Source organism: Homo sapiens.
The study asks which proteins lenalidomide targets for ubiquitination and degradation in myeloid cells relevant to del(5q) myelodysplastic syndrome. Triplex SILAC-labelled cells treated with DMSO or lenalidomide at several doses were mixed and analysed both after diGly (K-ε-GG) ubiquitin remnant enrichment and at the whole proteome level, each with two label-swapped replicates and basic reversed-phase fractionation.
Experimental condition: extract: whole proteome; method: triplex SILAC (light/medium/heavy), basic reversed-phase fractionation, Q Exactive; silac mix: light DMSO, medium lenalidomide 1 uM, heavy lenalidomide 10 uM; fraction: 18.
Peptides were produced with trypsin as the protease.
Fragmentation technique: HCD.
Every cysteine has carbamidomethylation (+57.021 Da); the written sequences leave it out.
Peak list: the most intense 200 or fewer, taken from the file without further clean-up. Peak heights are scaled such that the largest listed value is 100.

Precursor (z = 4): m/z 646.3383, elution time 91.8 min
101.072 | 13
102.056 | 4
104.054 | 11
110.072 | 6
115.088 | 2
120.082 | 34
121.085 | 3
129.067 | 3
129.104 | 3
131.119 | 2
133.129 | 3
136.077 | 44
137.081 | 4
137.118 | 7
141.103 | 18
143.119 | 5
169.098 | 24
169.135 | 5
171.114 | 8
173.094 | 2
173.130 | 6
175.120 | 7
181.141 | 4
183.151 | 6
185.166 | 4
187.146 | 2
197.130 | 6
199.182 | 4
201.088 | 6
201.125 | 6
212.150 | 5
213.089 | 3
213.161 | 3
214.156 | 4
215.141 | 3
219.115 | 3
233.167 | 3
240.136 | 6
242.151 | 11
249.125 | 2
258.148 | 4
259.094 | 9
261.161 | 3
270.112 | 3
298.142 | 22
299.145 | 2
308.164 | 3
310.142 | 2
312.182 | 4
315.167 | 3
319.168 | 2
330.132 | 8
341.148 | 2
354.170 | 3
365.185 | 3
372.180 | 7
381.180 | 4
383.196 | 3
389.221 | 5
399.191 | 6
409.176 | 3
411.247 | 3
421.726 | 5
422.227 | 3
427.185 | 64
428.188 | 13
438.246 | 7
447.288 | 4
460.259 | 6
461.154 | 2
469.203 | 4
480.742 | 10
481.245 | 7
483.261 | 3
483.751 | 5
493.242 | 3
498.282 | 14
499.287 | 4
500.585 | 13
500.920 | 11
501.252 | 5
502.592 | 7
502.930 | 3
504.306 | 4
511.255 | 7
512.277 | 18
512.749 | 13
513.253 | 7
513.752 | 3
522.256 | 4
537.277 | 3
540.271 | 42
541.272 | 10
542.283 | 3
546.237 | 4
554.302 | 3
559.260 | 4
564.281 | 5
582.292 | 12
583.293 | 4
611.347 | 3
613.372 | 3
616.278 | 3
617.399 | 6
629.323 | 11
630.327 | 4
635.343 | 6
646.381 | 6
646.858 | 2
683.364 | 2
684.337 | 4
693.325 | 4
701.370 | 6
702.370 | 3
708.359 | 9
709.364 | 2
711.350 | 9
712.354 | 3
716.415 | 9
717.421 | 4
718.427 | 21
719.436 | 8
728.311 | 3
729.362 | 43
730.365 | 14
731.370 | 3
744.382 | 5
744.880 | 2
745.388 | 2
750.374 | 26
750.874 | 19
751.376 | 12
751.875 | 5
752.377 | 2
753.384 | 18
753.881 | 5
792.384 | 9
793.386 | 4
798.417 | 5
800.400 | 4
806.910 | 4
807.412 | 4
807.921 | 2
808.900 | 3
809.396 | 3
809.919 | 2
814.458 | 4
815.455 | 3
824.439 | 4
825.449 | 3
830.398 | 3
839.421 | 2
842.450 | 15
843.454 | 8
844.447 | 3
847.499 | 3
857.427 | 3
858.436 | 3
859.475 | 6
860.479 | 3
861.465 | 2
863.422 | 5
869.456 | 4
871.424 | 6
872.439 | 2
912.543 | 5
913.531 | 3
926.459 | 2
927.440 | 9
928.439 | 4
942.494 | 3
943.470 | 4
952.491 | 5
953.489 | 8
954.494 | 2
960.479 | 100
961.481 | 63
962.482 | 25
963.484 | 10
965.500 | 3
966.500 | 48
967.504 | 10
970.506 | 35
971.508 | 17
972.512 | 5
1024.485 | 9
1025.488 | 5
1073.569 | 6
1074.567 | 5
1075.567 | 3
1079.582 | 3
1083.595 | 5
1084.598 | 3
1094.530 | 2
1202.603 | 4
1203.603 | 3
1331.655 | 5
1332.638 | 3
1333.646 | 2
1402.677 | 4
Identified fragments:
175.12: y1 +R
312.18: y2 +H
411.25: y3 +V
498.28: y4 +S
629.32: y5 +M
315.17: y5++
792.38: y6 +Y
863.42: y7 +A
960.48: y8 +P
480.74: y8++
1073.57: y9 +I
1202.60: y10 +E
1331.66: y11 +E
1402.68: y12 +A
750.37: y13++ +P
500.59: y13+++
806.91: y14++ +I
171.11: b2 +LG
383.20: b4 +PD
511.26: b6 +GA
582.29: b7 +A
729.36: b8 +F
842.45: b9 +L
970.51: b10 +Q
1083.60: b11 +I
365.19: b4-H2O
493.24: b6-H2O
564.28: b7-H2O
711.35: b8-H2O
824.44: b9-H2O
952.49: b10-H2O
953.49: b10-NH3
143.12: a2
483.26: a6
701.37: a8
129.07: int(GA)
141.10: int(PA-CO)
169.10: int(PA)
173.09: int(AE-CO)
201.09: int(AE)
213.09: int(PD)
214.16: int(LQ-CO)
219.12: int(AF)
233.17: int(FL-CO)
242.15: int(LQ)
259.09: int(EE)
261.16: int(FL)
270.11: int(GPD)
298.14: int(PAE)
330.13: int(AEE)
341.15: int(PDGA)
354.17: int(EEI-H2O)
372.18: int(EEI)
389.22: int(FLQ)
427.19: int(PAEE)
460.26: int(AFLQ)
540.27: int(PAEEI)
101.07: immonium Q
102.06: immonium E
104.05: immonium M
110.07: immonium H
120.08: immonium F
136.08: immonium Y
121.09: immonium F iso1
137.08: immonium Y iso1
299.15: int(PAE) iso1
428.19: int(PAEE) iso1
481.25: y8++ iso1
499.29: y4 iso1
500.92: y13+++ iso1
501.25: y13+++ iso2
541.27: int(PAEEI) iso1
583.29: b7 iso1
630.33: y5 iso1
702.37: a8 iso1
712.35: b8-H2O iso1
730.37: b8 iso1
731.37: b8 iso2
750.87: y13++ iso1
751.38: y13++ iso2
751.88: y13++ iso3
793.39: y6 iso1
807.41: y14++ iso1
807.92: y14++ iso2
825.45: b9-H2O iso1
843.45: b9 iso1
954.49: b10-NH3 iso1
961.48: y8 iso1
962.48: y8 iso2
963.48: y8 iso3
971.51: b10 iso1
972.51: b10 iso2
1074.57: y9 iso1
1075.57: y9 iso2
1084.60: b11 iso1
1203.60: y10 iso1
Matches:
- LGPDGAAFLQIPAEEIPAYMSVHR (confidence 0.99)
Formula: C117H180N30O34S
Monoisotopic mass: 2581.2999 Da
Cleavages seen: 20 of 23
Organism: Homo sapiens
Order taken from the database: L1-G2, P3-D4, G5-A6